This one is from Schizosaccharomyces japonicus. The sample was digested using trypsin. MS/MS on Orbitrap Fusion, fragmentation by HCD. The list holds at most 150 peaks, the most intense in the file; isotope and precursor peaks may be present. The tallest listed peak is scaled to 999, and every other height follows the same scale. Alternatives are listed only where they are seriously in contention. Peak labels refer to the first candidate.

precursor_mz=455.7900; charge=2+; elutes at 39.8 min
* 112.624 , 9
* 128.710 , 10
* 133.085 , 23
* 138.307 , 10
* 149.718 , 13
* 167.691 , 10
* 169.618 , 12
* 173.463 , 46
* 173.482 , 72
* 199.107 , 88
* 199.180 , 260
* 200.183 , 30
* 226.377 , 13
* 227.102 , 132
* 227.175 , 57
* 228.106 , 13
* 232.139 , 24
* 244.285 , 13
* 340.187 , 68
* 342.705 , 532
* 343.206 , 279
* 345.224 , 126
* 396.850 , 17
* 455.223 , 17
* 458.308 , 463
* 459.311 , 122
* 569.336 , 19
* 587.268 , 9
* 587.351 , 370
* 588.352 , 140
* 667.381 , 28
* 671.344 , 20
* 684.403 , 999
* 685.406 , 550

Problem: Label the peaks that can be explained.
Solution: 232.139 (y2), 345.224 (y3), 458.308 (y4), 587.351 (y5), 684.403 (y6), 342.705 (y6 2+), 227.175 (b2), 569.336 (y5-H2O), 667.381 (y6-NH3), 199.180 (a2), 199.107 (internal-PE-CO), 227.102 (internal-PE), 340.187 (internal-IPE), 200.183 (a2 isotope), 228.106 (internal-PE isotope), 343.206 (y6 2+ isotope), 459.311 (y4 isotope), 588.352 (y5 isotope), 685.406 (y6 isotope)

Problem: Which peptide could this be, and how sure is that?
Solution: LIPEIIGR
Probability: 99%

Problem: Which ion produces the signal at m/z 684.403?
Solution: It is y6 at m/z 684.403: the last 6 residues (PEIIGR), charge 1+.

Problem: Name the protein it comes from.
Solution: Small ribosomal subunit protein eS1 (rps1, B6JWF7), residues 188 to 195.